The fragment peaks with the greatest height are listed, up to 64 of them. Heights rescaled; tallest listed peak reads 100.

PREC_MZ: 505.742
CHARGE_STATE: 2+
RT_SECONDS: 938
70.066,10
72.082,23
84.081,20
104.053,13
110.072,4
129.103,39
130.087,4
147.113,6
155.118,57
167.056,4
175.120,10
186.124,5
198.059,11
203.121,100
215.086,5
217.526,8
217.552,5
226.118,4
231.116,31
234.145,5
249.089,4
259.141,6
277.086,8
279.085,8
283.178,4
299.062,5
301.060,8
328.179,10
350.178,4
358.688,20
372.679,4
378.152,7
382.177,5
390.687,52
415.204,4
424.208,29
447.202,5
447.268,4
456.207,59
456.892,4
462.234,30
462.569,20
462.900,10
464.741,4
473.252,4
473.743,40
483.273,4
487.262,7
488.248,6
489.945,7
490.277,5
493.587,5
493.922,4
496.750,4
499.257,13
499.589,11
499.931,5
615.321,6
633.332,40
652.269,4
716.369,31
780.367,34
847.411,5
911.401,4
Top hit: VMM[Oxidation]EGGRSK (confidence 99%)
Chemical formula: C39H71N13O14S2
Calculated mass: 1009.4685 Da
Intensity explained: 67%
Bond coverage: 6 of 8
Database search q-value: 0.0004
Organism: Mus musculus
Precursor neutral mass: 1009.469 Da
Order not shown by the fragments: E4-G5, G6-R7
Fragment ions: 72.082: imm V | 84.081: imm K-NH3 | 104.053: imm M | 129.103: y1-H2O | 130.087: y1-NH3 | 147.113: y1 | 203.121: a2 | 231.116: b2 | 234.145: y2 | 249.089: int(M[Oxidation]E-CO) | 277.086: int(M[Oxidation]E) | 279.085: int(MM[Oxidation]) | 358.688: y7-CH4SO++ | 378.152: b3 | 382.177: y7-NH3++ | 390.687: y7++ | 424.208: y8-CH4SO++ | 447.202: y8-H2O++ | 447.268: y4 | 456.207: y8++ | 473.743: precursor-CH4SO++ | 487.262: y5-NH3 | 615.321: y6-H2O | 633.332: y6 | 716.369: y7-CH4SO | 780.367: y7 | 847.411: y8-CH4SO | 911.401: y8

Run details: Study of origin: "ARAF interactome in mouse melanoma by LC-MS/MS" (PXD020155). Sample from Mus musculus. Sample conditions: strain: NRAS-mutated mouse melanoma cells; material: cultured melanoma cells; medium: HAM F-12 with 10% fetal bovine serum; extract: anti-ARAF immunoprecipitation, on-bead tryptic digest. Protease used: trypsin. The instrument in this experiment was Q Exactive HF-X; ions were fragmented by HCD.